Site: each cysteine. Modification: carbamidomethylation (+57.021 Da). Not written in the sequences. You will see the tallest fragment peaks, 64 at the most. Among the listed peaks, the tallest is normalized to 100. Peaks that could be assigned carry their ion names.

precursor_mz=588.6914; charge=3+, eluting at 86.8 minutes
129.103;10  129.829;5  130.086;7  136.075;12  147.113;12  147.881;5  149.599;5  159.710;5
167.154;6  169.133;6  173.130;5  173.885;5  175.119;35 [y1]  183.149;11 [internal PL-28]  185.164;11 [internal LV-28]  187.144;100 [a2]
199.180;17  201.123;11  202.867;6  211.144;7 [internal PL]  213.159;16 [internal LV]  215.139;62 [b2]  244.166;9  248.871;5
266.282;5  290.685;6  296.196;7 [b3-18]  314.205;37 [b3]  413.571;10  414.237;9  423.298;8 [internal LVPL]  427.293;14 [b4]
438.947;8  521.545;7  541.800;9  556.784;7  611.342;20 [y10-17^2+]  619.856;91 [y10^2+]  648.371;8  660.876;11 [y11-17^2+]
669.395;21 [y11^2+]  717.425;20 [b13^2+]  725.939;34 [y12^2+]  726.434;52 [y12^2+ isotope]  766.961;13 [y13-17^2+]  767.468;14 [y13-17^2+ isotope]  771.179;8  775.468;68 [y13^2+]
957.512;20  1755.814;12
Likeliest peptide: TLVLVPLLANNRERR
Estimated probability: 90%
Mods: none | Monoisotopic mass: 1763.0530 Da | Cleavages seen: 6 of 14 | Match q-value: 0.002 | Protein match: S-arrestin (Sag, P20443) | Species: Mus musculus | Neutral mass: 1763.052 Da

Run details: Origin (species): Mus musculus. Retinal proteomes of inherited retinal degeneration mouse models were compared with age- and sex-matched wild-type mice to find shared disease pathways and possible drug targets in retinitis pigmentosa. This set holds the rd10 cohort reared in darkness to postnatal day 28, then moved to cyclic light and sampled at postnatal day 38, with 6 rd10 and 6 wild-type retinas analysed by data-dependent acquisition. Frozen retinas ground in liquid nitrogen, lysed in SDC buffer, reduced with TCEP, alkylated with chloroacetamide, digested with Lys-C and trypsin, desalted on C18; label-free DDA LC-MS/MS on Q Exactive, MaxQuant/MaxLFQ quantification. Experimental condition: material: retina; genotype: wild type; health: healthy; time: postnatal day 38; setting: dark rearing to postnatal day 28, then cyclic light rearing for 9 days; sex: male. The proteins underwent trypsin digestion. The instrument was Q Exactive, and the fragmentation method was HCD.